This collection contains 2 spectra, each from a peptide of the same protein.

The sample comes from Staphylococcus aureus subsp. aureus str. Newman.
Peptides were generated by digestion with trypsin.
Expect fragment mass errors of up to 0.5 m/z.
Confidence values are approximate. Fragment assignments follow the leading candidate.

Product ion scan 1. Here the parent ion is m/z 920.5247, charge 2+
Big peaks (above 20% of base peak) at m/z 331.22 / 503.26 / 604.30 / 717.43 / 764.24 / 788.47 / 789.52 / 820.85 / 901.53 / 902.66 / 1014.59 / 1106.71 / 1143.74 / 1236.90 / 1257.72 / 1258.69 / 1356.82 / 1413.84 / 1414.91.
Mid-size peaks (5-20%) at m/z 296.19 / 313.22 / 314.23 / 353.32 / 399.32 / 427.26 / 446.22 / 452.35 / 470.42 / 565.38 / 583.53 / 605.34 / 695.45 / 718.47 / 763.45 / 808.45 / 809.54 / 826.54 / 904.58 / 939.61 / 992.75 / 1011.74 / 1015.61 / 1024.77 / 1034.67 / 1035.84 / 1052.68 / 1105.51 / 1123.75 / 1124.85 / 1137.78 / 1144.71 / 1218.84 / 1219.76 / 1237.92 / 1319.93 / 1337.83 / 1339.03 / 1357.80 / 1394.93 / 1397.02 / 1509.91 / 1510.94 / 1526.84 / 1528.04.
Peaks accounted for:
y3	331.22
y4	446.22
y5	503.26
y6	604.30
y7	717.43
y8	788.47
y9	901.53
y10	1014.59
y11	1143.74
y12	1257.72
y13	1356.82
y14	1413.84
y15	1526.84
y15²⁺	764.24
y16²⁺	820.85
b4	427.26
b6	583.53
b8	826.54
b9	939.61
b10	1052.68
b11	1123.75
b12	1236.90
b13	1337.83
b14	1394.93
b15	1509.91
y3-H2O	313.22
b3-H2O	296.19
b6-H2O	565.38
b8-H2O	808.45
b10-H2O	1034.67
b11-NH3	1106.71
b12-H2O	1218.84
b13-H2O	1319.93
a4	399.32
a10	1024.77
y6 M+1	605.34
y7 M+1	718.47
y8 M+1	789.52
y9 M+1	902.66
y10 M+1	1015.61
b11 M+1	1124.85
y11 M+1	1144.71
b12 M+1	1237.92
y12 M+1	1258.69
y13 M+1	1357.80
y14 M+1	1414.91
b15 M+1	1510.94
y15 M+1	1528.04
Rank 1: LSLIGVNEILAITGDPSK (0.99)

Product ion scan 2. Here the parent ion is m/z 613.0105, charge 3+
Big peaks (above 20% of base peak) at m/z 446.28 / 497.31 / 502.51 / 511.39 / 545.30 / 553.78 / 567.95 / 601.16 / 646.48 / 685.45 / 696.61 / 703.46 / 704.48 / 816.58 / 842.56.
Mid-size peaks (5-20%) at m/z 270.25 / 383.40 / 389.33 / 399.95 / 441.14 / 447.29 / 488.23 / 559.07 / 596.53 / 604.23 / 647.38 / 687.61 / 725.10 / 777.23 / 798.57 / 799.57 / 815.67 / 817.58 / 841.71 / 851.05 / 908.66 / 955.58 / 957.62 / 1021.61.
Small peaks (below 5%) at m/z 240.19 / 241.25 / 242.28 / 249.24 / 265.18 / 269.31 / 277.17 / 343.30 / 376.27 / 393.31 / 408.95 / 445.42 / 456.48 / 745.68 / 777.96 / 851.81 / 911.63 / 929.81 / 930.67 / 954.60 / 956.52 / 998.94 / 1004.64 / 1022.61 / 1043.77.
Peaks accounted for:
y3	389.33
y4	446.28
y5	545.30
y6	646.48
y7	703.46
y8	816.58
y8²⁺	408.95
y15²⁺	815.67
y16²⁺	851.05
b4	393.31
b7	745.68
b8	908.66
b9	1021.61
b9²⁺	511.39
b11²⁺	596.53
b13²⁺	696.61
b14²⁺	725.10
y7-H2O	685.45
y9-H2O	911.63
b4-NH3	376.27
b9-NH3	1004.64
b9-H2O²⁺	502.51
b10-H2O²⁺	559.07
b13-H2O²⁺	687.61
b10²⁺ or y16³⁺	567.95
y4 M+1	447.29
y6 M+1	647.38
y7 M+1	704.48
y8 M+1	817.58
b9 M+1	1022.61
Rank 1: K[Label:13C(6)15N(2)]AANK[Label:13C(6)15N(2)]DTYILGTVGGFR[Label:13C(6)15N(4)] (0.99)

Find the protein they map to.
5-methyltetrahydrofolate-homocysteine methyltransferase (metH, A0A0H3KAS5).

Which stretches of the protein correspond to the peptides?
KAANKDTYILGTVGGFR (92-108), LSLIGVNEILAITGDPSK (403-420).

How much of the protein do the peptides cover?
35 of the 613 residues, or 6%.